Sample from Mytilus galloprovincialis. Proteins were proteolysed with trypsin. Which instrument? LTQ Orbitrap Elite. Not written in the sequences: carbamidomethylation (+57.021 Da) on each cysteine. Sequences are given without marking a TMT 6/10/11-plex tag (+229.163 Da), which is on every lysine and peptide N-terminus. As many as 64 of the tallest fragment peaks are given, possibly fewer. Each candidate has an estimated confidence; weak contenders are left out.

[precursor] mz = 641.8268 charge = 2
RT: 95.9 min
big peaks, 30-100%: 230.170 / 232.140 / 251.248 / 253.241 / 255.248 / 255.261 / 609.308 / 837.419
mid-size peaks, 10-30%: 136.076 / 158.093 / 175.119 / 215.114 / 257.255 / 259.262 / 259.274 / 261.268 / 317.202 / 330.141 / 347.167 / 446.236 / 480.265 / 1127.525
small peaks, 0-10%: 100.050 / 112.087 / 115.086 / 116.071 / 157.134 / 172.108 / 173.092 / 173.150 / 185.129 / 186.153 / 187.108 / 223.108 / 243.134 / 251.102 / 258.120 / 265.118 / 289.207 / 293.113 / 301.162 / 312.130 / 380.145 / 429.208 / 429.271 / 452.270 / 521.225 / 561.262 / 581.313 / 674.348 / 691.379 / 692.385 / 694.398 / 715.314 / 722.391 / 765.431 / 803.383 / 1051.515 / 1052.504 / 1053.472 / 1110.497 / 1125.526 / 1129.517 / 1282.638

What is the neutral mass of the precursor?
Multiplying (m/z − 1.00728) by 2 gives a neutral mass of 1281.639 Da.

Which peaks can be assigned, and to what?
232.140 -> y2, 837.419 -> b5, 609.308 -> b3, 230.170 -> cleaved tag, 446.236 -> y4, 175.119 -> y1, 158.093 -> y1-NH3, 347.167 -> y3, 317.202 -> b1, 215.114 -> y2-NH3, 480.265 -> b2, 330.141 -> y3-NH3, 136.076 -> immonium Y, 581.313 -> a3, 293.113 -> int(YE), 289.207 -> a1, 722.391 -> b4, 452.270 -> a2, 674.348 -> y6, 1051.515 -> b7, 112.087 -> immonium R-NH3, 265.118 -> int(YE-CO), 521.225 -> int(YELD), 561.262 -> y5, 694.398 -> a4, 803.383 -> y7, 243.134 -> int(EL), 429.208 -> y4-NH3

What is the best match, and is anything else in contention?
SYELDVN[Deamidated]GR
Confidence: confident, 99%

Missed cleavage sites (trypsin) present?
Zero.

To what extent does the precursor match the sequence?
The calculated m/z comes out at 641.8275, for an error of -1.0 ppm.

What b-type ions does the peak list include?
b1, b2, b3, b4, b5 and b7.